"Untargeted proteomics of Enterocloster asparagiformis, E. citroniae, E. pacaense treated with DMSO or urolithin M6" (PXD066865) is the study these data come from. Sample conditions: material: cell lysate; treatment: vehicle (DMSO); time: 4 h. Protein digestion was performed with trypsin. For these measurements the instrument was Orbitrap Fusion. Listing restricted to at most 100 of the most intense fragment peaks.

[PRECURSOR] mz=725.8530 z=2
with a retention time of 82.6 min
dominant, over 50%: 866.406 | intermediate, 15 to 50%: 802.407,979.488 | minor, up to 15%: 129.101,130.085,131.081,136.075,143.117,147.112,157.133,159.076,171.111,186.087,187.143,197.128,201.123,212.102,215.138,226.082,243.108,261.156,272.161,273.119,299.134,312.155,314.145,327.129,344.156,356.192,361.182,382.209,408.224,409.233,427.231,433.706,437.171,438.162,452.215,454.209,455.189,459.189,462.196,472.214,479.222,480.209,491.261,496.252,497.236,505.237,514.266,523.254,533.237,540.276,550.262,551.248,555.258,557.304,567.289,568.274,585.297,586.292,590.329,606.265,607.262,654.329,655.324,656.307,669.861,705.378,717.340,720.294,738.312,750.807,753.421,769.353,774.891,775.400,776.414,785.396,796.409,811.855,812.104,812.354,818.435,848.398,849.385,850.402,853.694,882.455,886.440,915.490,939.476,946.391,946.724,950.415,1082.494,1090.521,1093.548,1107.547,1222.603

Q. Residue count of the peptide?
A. Number of residues: 13.

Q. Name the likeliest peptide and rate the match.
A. ASANQLPDVM(ox)FNK (confident)

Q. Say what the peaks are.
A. 129.101 y1-H2O, 130.085 y1-NH3, 131.081 a2, 147.112 y1, 159.076 b2, 186.087 AN internal, 212.102 b3-H2O, 243.108 NQ internal, 261.156 y2, 273.119 SAN internal, 312.155 PDV internal, 314.145 ANQ internal, 327.129 b4-NH3, 344.156 b4, 356.192 NQL internal, 408.224 y3, 427.231 ANQL internal, 433.706 y7++, 455.189 b5-NH3, 459.189 PDVM(ox) internal, 472.214 b5, 491.261 y4-CH4SO, 555.258 y4, 557.304 a6, 567.289 b6-H2O, 568.274 b6-NH3, 585.297 b6, 590.329 y5-CH4SO, 654.329 y5, 717.340 prec-NH3++, 769.353 y6, 802.407 y7-CH4SO, 848.398 y7-H2O, 849.385 y7-NH3, 866.406 y7, 915.490 y8-CH4SO, 979.488 y8, 1090.521 y9-NH3, 1107.547 y9